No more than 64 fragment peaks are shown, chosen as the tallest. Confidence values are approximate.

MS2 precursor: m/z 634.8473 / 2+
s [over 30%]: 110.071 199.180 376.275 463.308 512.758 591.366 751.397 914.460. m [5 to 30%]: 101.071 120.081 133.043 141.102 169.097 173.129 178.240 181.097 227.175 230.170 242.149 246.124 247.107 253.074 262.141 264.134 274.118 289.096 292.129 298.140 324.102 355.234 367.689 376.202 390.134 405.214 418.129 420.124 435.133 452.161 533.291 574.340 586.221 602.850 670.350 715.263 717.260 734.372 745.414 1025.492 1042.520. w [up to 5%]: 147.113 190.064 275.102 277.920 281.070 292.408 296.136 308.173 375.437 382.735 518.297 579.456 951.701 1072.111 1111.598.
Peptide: LIQYC[Carbamidomethyl]QSK[TMT6plex] (99%)
Precursor error: +0.2 ppm
Share of listed intensity explained: 71%
Cleavages seen: 6 of 7
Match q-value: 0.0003
Protein match: NADP-dependent oxidoreductase domain-containing protein (AKR1B1, A0ABI7WVV1)
Protein positions: 196-203
Organism: Felis catus
Measured neutral mass: 1267.680 Da
Residues the ladder does not order: none
Labelled peaks: 376.275 (y1), 463.308 (y2), 591.366 (y3), 751.397 (y4), 376.202 (y4²⁺), 914.460 (y5), 1042.520 (y6), 227.175 (b2), 355.234 (b3), 518.297 (b4), 574.340 (y3-NH3), 734.372 (y4-NH3), 367.689 (y4-NH3²⁺), 1025.492 (y6-NH3), 512.758 (y6-H2O²⁺), 199.180 (a2), 242.149 (int IQ), 264.134 (int QY-CO), 289.096 (int C[Carbamidomethyl]Q), 292.129 (int QY), 324.102 (int YC[Carbamidomethyl]), 405.214 (int IQY), 452.161 (int QYC[Carbamidomethyl]), 101.071 (Q immonium), 133.043 (C(cam) immonium), 230.170 (whole tag)

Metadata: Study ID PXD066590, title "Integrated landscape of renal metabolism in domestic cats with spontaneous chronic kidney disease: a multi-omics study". The sample was taken from Felis catus. Sample conditions: material: kidney medulla. The protein sample was treated with trypsin for digestion. The instrument used was Orbitrap Fusion Lumos.